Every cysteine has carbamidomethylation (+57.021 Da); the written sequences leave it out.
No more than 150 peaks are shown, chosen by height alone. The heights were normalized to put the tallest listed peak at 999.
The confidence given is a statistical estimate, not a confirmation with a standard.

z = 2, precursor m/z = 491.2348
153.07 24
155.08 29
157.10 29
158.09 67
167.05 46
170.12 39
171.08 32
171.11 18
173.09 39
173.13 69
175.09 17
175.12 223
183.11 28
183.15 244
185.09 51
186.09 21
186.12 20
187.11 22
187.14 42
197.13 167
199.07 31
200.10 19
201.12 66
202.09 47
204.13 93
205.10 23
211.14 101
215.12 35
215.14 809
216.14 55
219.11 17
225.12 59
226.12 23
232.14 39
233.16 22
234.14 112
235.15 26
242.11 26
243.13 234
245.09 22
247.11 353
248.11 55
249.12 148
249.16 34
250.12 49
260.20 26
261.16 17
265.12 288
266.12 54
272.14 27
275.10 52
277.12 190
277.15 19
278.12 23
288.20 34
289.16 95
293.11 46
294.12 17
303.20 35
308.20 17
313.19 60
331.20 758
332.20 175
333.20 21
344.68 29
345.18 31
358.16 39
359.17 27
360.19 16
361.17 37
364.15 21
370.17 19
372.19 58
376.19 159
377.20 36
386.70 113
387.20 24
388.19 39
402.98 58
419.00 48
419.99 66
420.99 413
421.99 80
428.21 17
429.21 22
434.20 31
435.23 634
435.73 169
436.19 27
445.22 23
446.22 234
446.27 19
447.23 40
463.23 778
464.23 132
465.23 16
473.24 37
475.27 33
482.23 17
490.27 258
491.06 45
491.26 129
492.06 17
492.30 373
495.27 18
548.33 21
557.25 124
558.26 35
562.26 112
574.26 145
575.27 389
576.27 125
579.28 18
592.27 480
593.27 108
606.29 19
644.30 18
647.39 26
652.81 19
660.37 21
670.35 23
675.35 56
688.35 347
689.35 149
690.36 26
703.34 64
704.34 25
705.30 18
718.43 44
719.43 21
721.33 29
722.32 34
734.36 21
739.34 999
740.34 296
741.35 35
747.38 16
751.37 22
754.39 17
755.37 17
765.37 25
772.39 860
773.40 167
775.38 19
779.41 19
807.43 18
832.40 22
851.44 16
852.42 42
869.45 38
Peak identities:
mz,ion
175.12,y1
232.14,y2
289.16,y3
376.19,y4
463.23,y5
592.27,y6
739.34,y7
370.17,y7++
852.42,y8
243.13,b2
158.09,y1-NH3
272.14,y3-NH3
445.22,y5-H2O
574.26,y6-H2O
361.17,y7-H2O++
225.12,b2-H2O
372.19,b3-H2O
215.14,a2
482.23,p-H2O++
364.15,int(FES)
377.20,y4 iso1
464.23,y5 iso1
465.23,y5 iso2
593.27,y6 iso1
740.34,y7 iso1
741.35,y7 iso2
Peptide: EIFESSGGR
How sure: 99%
Competing matches: none
Precursor mass error: -1.3 ppm | Share of listed intensity explained: 33% | Backbone bonds with an ion: 8 of 8 | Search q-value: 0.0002 | Precursor neutral mass: 980.455 Da | Stretches of unproven order: none

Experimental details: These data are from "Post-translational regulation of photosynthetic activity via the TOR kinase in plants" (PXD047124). Species: Nicotiana benthamiana. Sample conditions: material: leaf; treatment: biotin labelling; time: 2 h; extract: streptavidin enrichment of biotinylated proteins. Proteolysis was carried out with trypsin. For these measurements the instrument was Q Exactive and fragmentation was done by HCD.